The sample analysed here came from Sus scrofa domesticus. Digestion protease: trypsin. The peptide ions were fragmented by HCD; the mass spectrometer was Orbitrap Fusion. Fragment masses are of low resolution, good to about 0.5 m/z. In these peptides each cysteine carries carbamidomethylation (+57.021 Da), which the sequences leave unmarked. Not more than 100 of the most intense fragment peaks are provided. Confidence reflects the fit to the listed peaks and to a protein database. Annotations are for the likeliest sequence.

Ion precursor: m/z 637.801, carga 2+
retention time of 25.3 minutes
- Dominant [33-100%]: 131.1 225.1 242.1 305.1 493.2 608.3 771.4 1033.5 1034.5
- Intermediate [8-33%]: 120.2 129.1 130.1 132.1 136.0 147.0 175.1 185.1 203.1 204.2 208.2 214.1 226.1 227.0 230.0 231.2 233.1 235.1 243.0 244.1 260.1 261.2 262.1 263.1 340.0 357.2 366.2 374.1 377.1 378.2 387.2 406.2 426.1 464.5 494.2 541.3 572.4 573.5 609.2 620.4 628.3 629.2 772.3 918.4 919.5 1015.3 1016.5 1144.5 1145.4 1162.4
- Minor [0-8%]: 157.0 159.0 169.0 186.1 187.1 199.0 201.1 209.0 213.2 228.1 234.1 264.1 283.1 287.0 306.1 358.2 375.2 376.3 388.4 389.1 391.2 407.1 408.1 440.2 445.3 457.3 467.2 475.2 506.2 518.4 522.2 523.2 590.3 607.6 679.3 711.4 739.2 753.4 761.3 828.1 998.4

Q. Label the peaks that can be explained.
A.
ion	m/z
y9	1033.5
b2	242.1
y9 iso1	1034.5
y5	493.2
y7	771.4
y6	608.3
b2-NH3	225.1
y3	305.1
y2	204.2
Y immonium	136.0
y1-H2O	129.1
y8	918.4
b3	357.2
y4	406.2
y1	147.0
y10-NH3	1144.5
y7 iso1	772.3
y8 iso1	919.5
y10-NH3 iso1	1145.4
y5 iso1	494.2
y6 iso1	609.2
F immonium	120.2
a2	214.1
y6-H2O	590.3
y7-H2O	753.4
b3 iso1	358.2
y4 iso1	407.1
y5-H2O	475.2

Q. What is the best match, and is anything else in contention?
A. LQDFYDSTTGK - confident